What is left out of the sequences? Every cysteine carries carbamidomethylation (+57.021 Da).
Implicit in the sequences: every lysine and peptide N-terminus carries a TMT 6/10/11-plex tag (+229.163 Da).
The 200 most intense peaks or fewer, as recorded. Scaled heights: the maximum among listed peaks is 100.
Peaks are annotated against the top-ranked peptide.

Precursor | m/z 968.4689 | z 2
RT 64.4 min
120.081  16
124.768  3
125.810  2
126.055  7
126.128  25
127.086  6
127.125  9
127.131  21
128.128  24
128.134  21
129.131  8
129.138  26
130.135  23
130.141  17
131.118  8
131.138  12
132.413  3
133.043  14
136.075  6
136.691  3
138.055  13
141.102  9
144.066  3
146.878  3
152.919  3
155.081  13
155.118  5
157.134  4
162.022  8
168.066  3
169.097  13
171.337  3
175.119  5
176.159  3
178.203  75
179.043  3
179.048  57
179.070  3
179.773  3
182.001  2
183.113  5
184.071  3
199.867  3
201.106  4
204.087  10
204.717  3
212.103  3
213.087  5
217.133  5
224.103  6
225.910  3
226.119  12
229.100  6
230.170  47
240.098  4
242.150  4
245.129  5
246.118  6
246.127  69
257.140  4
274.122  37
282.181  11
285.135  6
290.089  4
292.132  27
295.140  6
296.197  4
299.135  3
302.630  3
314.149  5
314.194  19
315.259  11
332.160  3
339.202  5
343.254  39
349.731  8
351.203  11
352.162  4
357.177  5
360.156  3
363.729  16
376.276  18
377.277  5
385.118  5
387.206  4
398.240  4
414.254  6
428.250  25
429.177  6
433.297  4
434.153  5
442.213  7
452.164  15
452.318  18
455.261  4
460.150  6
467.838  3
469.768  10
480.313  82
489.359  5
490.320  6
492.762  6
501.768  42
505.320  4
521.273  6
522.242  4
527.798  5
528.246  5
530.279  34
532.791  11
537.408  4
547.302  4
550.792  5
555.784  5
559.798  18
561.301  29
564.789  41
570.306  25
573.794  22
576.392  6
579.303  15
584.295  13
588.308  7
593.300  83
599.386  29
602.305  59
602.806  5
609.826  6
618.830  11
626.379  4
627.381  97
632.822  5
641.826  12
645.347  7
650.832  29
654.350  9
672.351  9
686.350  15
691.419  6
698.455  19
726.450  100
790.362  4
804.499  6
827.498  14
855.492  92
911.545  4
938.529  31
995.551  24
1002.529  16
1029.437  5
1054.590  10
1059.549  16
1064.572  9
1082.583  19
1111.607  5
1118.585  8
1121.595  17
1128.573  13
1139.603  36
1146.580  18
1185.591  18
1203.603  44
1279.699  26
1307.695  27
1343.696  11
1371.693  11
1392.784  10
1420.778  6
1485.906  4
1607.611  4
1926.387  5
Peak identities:
179.048,y1 +C
292.132,y2 +L
452.164,y3 +C
790.362,y7
343.254,b1 +L
480.313,b2 +H
627.381,b3 +F
726.450,b4 +V
855.492,b5 +E
1002.529,b6 +M(+15.99)
1059.549,b7 +G
530.279,b7^2
1146.580,b8 +S
573.794,b8^2
1203.603,b9 +G
602.305,b9^2
650.832,b10^2 +P
1371.693,b11 +A
686.350,b11^2
274.122,y2-H2O
434.153,y3-H2O
938.529,b6-CH4SO
995.551,b7-CH4SO
521.273,b7-H2O^2
1082.583,b8-CH4SO
1128.573,b8-H2O
564.789,b8-H2O^2
1139.603,b9-CH4SO
1185.591,b9-H2O
593.300,b9-H2O^2
641.826,b10-H2O^2
1307.695,b11-CH4SO
1420.778,b12-CH4SO
315.259,a1
452.318,a2
599.386,a3
698.455,a4
827.498,a5
1118.585,a8
1343.696,a11
127.086,internal-GP-CO
141.102,internal-PA-CO
155.081,internal-GP
169.097,internal-PA
226.119,internal-GPA
257.140,internal-HF-CO
282.181,internal-PAL
285.135,internal-HF
299.135,internal-GSGP
339.202,internal-GPAL
387.206,internal-LCL
442.213,internal-PALC
120.081,imm(F)
133.043,imm(C(cam))
230.170,tag ion
126.128,reporter
127.125,reporter
127.131,reporter
128.128,reporter
128.134,reporter
129.131,reporter
129.138,reporter
130.135,reporter
130.141,reporter
131.138,reporter
602.806,b9^2 isotope
Sequences that fit: {"LHFVEM(+15.99)GSGPALCLC": "99%"}
PTMs: oxidation on M6
Calculated mass: 1934.9256 Da
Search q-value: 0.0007
Taxon: Mus musculus
Peptide ends: one end was not made by the enzyme
Order not fixed by the main ion series: none

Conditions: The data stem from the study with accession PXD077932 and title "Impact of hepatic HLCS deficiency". Sample species: Mus musculus. Sample details: run type: fraction series; material: liver; genotype: Hlcs floxed; time: 24 h fasted; tmt mix: eGFP-injected control and iCre-injected Hlcs liver knockout; fraction: 7. The protease here was trypsin. Acquired on Orbitrap Fusion Lumos with HCD.